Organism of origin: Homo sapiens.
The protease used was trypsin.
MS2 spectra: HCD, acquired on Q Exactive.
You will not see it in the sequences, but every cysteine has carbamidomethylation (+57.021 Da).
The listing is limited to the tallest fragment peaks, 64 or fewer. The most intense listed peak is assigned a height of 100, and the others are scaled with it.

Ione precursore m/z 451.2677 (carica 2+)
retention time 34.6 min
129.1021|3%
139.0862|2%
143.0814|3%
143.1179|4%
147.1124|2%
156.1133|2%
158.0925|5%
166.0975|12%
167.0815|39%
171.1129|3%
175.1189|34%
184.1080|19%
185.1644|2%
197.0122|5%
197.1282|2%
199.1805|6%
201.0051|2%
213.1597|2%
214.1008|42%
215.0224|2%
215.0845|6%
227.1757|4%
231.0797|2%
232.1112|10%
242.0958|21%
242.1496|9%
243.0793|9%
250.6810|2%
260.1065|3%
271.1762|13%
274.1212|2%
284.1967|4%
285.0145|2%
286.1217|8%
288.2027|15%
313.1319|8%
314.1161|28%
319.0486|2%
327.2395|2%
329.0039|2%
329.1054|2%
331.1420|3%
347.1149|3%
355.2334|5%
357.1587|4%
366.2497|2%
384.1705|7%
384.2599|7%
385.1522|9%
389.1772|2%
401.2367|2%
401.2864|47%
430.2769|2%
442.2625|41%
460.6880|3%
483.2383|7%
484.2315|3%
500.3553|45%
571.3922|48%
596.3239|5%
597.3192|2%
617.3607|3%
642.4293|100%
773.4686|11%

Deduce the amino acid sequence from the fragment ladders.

The precursor has m/z 451.2677 and charge 2+, which gives a neutral mass of 900.521 Da.

With water plus a proton (19.018) as the starting point, the y ladder from the C-terminus reads:
y1 175.1189: +156.1011 = R
y2 288.2027: +113.0838 = L/I
y3 401.2864: +113.0837 = L/I
y4 500.3553: +99.0689 = V
y5 571.3922: +71.0369 = A
y6 642.4293: +71.0371 = A
y7 773.4686: +131.0393 = M
MH+ minus the last y ion: 128.06 = Q

b series | from N-terminus | start H+ (1.007):
b2 260.1065: +259.0992 = maybe C(+57.02) + V, or M + Q; order not shown
b3 331.1420: +71.0355 = A

Sequence matched: QMAAVLLR (theoretical mass 900.522 Da). Note that the steps do not separate L from I.

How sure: 0.99
Marked peaks:
143.0814 → int(AA)
143.1179 → int(AV-CO)
158.0925 → y1-NH3
171.1129 → int(AV)
175.1189 → y1
185.1644 → int(VL-CO)
199.1805 → int(LL-CO)
213.1597 → int(VL)
227.1757 → int(LL)
232.1112 → a2
242.0958 → b2-H2O
242.1496 → int(AAV)
243.0793 → b2-NH3
250.6810 → y4^2+
260.1065 → b2
271.1762 → y2-NH3
274.1212 → int(MAA)
284.1967 → int(AVL)
288.2027 → y2
313.1319 → b3-H2O
314.1161 → b3-NH3
331.1420 → b3
355.2334 → int(AAVL)
384.1705 → b4-H2O
384.2599 → y3-NH3
385.1522 → b4-NH3
401.2864 → y3
442.2625 → prec-H2O^2+
483.2383 → b5-H2O
500.3553 → y4
571.3922 → y5
596.3239 → b6-H2O
642.4293 → y6
773.4686 → y7